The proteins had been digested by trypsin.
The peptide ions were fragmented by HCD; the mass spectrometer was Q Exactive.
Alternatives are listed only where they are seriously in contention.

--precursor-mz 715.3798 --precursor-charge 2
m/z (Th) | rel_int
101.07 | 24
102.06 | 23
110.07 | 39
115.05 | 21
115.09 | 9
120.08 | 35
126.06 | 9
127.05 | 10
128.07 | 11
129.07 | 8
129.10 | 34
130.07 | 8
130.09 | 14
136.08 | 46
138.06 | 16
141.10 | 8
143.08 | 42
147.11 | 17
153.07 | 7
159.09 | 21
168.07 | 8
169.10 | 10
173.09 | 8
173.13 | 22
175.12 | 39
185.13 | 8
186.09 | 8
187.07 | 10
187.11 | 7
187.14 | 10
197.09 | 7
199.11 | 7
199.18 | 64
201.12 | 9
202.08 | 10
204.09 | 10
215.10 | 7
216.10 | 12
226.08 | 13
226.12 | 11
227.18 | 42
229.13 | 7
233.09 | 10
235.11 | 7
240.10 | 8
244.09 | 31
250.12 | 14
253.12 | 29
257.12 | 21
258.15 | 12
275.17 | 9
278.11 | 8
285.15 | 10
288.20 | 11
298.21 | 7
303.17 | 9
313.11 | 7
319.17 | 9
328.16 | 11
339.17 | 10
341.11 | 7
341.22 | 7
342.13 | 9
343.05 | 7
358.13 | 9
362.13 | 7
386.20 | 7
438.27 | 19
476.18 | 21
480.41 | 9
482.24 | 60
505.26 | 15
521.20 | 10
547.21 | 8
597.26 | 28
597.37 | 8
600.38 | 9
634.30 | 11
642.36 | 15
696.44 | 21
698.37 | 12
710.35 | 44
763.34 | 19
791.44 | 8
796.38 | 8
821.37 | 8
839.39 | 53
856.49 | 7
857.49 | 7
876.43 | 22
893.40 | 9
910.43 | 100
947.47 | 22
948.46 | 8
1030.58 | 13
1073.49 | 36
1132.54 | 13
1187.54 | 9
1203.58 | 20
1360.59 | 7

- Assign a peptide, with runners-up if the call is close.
  LLAGQAIEETEQK [very strong]

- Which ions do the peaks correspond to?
  101.07: imm. Q; 102.06: imm. E; 129.10: y1-H2O; 130.09: y1-NH3; 147.11: y1; 199.18: a2; 227.18: b2; 258.15: y2-NH3; 275.17: y2; 298.21: b3; 386.20: y3-H2O; 505.26: y4; 634.30: y5; 763.34: y6; 876.43: y7; 947.47: y8; 1132.54: y10; 1203.58: y11

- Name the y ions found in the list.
  y1, y2, y4, y5, y6, y7, y8, y10 and y11.

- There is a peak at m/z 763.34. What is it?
  The identity of the m/z 763.34 peak is y6: the last 6 residues (EETEQK), charge 1+.

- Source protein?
  Heterochromatin protein 5, isoform B (HP5, Q9VYY7), residues 722 to 734 (other genes whose proteins hold it: 1).

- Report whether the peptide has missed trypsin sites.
  None were missed.